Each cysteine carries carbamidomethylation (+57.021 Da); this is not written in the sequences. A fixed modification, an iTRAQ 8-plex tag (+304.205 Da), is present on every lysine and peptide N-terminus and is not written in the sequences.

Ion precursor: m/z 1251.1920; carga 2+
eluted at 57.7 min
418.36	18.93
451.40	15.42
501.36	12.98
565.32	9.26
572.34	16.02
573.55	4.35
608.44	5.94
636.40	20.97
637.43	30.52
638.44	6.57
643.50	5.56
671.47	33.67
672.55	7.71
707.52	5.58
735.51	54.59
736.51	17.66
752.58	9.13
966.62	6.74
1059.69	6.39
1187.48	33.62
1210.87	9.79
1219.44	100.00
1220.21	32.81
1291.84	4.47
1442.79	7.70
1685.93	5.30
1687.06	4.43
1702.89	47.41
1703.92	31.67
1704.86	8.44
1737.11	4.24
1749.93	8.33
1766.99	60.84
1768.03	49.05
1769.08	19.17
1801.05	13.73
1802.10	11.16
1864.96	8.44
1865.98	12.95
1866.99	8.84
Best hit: LM(ox)AVPNLSM(ox)LETIDSVK (0.99)
Modified residues: oxidation on M2 and oxidation on M9
Elemental formula: C95[13C]14H189N25[15N]2O34S2
Precursor error: -1.9 ppm
Intensity explained: 47%
Cleavages seen: 9 of 16
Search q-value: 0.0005
Protein match: Pyridoxal phosphate homeostasis protein (Plpbp, A0ABK0LN13)
Precursor neutral mass: 2500.369 Da
Stretches of unproven order: P5-L7, S8-E11, T12-I13, S15-V16
Matched peaks:
m/z 451.40: y(1)+
m/z 637.43: y(3)+
m/z 752.58: y(4)+
m/z 966.62: y(6)+
m/z 1442.79: y(10)+
m/z 1766.99: y(13)+
m/z 1865.98: y(14)+
m/z 418.36: b(1)+
m/z 565.32: b(2)+
m/z 636.40: b(3)+
m/z 735.51: b(4)+
m/z 1059.69: b(7)+
m/z 1749.93: b(13)+
m/z 1864.96: b(14)+
m/z 608.44: a(3)+
m/z 707.52: a(4)+
m/z 638.44: y(3)+ M+1
m/z 736.51: b(4)+ M+1
m/z 1768.03: y(13)+ M+1
m/z 1866.99: y(14)+ M+1

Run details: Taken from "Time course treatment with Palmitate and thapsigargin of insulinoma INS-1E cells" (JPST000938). Source species: Rattus rattus. Conditions of this sample: material: INS-1E insulinoma cells; strain: INS-1E. The digest was prepared with trypsin. Precursors were fragmented using CID; instrument: LTQ Orbitrap Velos. Fragment tolerance: 0.5 m/z.